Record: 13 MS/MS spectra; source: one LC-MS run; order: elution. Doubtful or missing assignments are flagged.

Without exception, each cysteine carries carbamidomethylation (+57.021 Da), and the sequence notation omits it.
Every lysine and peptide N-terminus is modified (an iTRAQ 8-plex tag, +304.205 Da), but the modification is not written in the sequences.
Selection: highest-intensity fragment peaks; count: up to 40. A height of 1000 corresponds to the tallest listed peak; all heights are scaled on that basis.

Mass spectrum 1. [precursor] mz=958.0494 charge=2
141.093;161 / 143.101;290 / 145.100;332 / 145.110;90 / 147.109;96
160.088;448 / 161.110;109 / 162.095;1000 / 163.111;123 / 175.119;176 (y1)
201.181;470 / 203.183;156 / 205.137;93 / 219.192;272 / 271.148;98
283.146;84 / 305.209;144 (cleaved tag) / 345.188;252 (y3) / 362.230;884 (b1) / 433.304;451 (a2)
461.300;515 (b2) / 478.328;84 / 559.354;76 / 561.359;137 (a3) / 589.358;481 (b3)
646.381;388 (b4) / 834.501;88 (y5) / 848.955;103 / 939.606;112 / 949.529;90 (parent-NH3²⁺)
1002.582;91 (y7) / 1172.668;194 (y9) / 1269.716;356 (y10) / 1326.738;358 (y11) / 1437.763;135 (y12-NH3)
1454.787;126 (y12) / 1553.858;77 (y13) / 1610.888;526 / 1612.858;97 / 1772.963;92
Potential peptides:
1. GVQGPP[+15.9949]GPAGKP[+15.9949]GR	0.70

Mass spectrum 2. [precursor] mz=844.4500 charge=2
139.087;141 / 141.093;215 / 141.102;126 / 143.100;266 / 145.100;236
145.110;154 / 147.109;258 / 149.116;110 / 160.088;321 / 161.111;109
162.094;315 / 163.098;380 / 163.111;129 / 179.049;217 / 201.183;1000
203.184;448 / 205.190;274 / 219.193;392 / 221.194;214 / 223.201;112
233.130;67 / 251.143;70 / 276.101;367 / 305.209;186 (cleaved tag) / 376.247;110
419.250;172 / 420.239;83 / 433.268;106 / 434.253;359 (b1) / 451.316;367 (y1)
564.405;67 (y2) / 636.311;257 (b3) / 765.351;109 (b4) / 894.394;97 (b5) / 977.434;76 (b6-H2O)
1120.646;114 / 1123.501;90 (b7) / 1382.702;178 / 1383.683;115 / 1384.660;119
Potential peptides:
1. ESDEETQIK selected as M+1	0.99

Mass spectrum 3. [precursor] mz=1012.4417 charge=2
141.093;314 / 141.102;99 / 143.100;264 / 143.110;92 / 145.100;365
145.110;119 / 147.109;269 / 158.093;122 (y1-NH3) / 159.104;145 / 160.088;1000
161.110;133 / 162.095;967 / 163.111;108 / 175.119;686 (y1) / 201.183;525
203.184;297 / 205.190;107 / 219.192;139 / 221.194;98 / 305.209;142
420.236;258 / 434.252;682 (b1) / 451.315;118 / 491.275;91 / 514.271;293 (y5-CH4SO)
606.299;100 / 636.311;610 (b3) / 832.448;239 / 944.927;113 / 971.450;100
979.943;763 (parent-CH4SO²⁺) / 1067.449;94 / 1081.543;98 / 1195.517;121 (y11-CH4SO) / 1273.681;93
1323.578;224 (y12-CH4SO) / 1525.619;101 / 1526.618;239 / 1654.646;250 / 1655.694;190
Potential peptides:
1. ESDQGAYTCEAM[+15.9949]NAR selected as M+1	0.50

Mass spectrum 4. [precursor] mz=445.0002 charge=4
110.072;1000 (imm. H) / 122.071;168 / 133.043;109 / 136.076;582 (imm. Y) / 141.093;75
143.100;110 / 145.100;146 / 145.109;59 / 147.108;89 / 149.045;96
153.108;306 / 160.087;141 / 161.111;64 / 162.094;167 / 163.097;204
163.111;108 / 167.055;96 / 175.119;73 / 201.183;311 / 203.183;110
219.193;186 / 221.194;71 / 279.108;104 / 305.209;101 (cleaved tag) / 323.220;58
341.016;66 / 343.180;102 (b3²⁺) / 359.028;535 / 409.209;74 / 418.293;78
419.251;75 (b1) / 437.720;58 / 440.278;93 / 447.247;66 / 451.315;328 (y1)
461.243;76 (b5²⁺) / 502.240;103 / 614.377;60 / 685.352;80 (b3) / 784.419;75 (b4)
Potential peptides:
1. NHEVHIYEK	0.65

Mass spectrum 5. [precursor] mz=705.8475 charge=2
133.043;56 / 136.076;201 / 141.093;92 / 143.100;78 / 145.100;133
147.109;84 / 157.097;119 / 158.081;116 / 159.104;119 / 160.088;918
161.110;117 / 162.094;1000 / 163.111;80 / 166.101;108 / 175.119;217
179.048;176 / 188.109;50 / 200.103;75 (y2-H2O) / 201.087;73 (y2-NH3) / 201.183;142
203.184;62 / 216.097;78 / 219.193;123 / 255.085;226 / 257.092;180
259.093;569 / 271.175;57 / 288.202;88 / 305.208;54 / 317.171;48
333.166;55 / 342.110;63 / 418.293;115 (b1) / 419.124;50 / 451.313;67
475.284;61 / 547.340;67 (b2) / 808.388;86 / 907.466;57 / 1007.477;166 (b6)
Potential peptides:
1. LESEEDVSQA	0.50

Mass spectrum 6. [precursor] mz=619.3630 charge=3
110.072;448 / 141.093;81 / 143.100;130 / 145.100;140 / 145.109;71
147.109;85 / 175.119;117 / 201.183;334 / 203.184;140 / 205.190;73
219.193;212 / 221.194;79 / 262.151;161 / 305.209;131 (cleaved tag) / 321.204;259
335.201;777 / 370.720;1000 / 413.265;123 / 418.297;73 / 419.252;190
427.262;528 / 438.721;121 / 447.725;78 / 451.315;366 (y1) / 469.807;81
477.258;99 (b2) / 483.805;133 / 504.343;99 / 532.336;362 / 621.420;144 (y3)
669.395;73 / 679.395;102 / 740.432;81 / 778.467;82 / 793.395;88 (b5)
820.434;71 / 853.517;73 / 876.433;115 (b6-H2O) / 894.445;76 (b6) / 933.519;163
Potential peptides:
1. GDTTNTVLQGLK selected as M+1	0.80

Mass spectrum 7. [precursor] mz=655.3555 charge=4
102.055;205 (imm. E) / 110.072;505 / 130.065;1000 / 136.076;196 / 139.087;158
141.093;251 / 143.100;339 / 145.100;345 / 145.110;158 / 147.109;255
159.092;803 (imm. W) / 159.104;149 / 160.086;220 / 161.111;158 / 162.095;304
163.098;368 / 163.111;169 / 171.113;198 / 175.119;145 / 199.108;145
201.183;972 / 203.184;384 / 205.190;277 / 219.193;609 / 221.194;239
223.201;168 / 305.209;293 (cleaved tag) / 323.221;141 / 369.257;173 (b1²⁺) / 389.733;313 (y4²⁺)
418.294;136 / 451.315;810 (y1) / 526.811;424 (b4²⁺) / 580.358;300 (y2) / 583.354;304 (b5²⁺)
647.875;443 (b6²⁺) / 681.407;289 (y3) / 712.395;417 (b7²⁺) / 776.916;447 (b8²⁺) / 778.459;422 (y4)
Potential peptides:
1. KGEELEEEWTPTEK selected as M+1	0.99

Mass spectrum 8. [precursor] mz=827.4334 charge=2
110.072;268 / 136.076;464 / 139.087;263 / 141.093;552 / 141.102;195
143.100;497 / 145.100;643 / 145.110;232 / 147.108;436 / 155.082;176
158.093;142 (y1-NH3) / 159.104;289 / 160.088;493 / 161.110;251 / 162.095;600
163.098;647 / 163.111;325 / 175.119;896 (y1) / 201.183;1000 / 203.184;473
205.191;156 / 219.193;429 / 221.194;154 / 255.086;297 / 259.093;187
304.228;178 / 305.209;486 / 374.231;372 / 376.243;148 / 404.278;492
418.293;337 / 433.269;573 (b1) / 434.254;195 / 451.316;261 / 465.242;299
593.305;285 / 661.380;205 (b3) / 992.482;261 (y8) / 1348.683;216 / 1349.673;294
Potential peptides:
1. QIDQFANEVER selected as M+1	0.55

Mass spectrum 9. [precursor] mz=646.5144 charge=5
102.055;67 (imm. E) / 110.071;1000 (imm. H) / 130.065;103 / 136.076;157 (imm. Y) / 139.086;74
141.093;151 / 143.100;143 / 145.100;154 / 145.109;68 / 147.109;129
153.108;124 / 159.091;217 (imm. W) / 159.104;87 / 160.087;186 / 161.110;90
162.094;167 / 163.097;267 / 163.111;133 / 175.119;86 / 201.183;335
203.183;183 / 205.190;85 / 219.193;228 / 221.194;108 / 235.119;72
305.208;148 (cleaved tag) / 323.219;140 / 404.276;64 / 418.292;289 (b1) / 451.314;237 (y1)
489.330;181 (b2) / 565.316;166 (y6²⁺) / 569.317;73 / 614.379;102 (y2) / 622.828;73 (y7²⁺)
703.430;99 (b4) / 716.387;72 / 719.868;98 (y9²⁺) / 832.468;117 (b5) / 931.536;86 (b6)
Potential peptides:
1. IAVDEVHCCSQWGHDFRPDYK selected as M+1	0.80
2. IAVDEVHCCSQ[+0.9840]WGHDFRPDYK	0.15
The extra dalton could be deamidation or an isotope peak.

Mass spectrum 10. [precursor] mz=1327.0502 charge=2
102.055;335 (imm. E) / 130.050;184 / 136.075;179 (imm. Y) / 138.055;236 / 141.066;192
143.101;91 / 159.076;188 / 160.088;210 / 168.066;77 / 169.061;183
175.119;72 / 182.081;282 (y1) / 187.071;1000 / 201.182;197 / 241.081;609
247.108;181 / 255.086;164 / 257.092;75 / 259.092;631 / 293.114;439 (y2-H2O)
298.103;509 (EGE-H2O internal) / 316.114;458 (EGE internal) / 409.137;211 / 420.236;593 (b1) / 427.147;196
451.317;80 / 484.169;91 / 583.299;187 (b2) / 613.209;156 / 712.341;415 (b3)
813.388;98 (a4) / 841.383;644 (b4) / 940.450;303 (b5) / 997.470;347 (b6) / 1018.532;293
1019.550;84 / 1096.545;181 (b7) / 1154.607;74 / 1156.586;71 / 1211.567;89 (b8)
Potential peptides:
1. DYEEVGVDSVEGEGEEEGEEY	0.90

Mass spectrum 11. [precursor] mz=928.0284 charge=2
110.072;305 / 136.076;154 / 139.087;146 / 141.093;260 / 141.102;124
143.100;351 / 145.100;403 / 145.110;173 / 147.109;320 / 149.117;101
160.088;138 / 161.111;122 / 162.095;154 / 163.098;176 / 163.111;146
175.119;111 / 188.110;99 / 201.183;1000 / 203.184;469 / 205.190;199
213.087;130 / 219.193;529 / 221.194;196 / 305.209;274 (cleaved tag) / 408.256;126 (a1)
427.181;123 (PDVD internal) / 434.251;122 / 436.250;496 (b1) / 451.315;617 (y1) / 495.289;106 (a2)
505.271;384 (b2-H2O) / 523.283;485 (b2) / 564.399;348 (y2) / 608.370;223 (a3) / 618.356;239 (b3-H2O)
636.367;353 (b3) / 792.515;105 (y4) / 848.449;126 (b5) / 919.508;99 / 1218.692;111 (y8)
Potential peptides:
1. MSLPDVDLDLK selected as M+1	0.99

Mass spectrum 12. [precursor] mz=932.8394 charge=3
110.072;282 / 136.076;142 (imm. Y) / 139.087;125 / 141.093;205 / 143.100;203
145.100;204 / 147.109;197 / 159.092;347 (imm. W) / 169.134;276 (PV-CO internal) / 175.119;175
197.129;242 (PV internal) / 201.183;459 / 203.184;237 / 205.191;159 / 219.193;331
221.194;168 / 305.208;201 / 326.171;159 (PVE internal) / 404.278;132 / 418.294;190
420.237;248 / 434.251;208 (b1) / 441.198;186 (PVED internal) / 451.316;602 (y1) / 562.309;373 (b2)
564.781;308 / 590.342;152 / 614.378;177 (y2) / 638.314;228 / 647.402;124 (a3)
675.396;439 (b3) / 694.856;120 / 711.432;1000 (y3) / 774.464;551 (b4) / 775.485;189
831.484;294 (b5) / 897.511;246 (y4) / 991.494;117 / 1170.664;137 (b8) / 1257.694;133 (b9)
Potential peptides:
1. EQIVGPLESPVEDSLWPYK selected as M+2	0.99

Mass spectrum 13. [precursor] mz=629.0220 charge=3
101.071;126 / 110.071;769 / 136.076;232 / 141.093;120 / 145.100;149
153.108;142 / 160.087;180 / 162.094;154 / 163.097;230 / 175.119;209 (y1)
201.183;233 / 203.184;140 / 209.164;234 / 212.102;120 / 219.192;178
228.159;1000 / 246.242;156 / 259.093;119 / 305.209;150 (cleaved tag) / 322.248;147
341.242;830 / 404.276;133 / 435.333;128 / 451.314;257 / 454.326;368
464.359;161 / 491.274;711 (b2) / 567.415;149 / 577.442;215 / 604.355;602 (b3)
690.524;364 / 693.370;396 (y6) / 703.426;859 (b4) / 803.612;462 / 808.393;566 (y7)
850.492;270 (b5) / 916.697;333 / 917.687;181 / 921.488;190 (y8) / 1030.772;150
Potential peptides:
1. ADIVFLLDGSINFR selected as M+1	0.99

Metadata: The analysed material came from Homo sapiens. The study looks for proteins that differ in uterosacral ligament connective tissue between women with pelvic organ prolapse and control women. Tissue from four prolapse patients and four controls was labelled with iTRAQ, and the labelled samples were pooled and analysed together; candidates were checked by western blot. Conditions of this sample: material: uterosacral ligament connective tissue. Protein digestion was performed with trypsin. Acquisition was done on Q Exactive.